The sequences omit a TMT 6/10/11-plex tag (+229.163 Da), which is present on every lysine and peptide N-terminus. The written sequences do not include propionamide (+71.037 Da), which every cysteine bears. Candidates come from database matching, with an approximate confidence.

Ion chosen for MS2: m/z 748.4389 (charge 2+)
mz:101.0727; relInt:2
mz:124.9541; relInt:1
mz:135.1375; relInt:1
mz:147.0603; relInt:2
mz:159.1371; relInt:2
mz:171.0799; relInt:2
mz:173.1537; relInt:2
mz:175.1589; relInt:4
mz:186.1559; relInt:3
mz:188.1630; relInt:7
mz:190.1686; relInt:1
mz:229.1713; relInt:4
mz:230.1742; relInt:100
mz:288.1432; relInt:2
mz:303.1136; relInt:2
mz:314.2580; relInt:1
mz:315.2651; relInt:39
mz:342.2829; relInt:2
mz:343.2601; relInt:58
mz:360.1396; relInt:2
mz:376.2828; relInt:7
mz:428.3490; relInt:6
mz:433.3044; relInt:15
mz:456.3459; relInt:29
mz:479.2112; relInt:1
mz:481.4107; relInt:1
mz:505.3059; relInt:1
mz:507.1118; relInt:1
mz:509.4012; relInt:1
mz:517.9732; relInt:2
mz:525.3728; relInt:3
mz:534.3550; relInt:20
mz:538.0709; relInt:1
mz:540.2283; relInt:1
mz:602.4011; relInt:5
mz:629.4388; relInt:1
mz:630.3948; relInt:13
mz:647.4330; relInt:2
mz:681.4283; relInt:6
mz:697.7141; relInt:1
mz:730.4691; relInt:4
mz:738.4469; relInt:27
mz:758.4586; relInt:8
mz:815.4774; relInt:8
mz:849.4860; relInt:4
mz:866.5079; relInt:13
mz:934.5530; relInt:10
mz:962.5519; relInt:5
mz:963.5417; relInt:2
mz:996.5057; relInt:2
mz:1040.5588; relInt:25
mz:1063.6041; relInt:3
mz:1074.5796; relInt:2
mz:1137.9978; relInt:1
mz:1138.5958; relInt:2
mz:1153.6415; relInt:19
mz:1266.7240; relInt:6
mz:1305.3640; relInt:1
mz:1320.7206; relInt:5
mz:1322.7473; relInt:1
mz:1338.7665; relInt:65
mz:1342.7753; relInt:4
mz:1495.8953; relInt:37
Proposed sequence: IICQGFTGK
How sure: 0.99
Explained intensity: 76%; Observed mass: 1494.863 Da
Peak identities: 101.0727 [immonium Q]; 230.1742 [whole tag]; 288.1432 [IC internal]; 315.2651 [a1]; 343.2601 [b1]; 360.1396 [CQG internal]; 376.2828 [y1]; 428.3490 [a2]; 433.3044 [y2]; 456.3459 [b2]; 534.3550 [y3]; 602.4011 [a3]; 630.3948 [b3]; 681.4283 [y4]; 738.4469 [y5]; 758.4586 [b4]; 815.4774 [b5]; 849.4860 [y6-NH3]; 866.5079 [y6]; 934.5530 [a6]; 962.5519 [b6]; 1040.5588 [y7]; 1063.6041 [b7]; 1153.6415 [y8]; 1495.8953 [parent]

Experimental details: Sample: Mus musculus. Recorded for this sample: material: brain myelin; mixed conditions: wild type and FA2H knockout at 6, 13 and 17 months. The sample was digested using trypsin. The peptides were measured on LTQ Orbitrap Velos. Processing: isotope clusters collapsed and converted to charge 1; other peaks left as measured.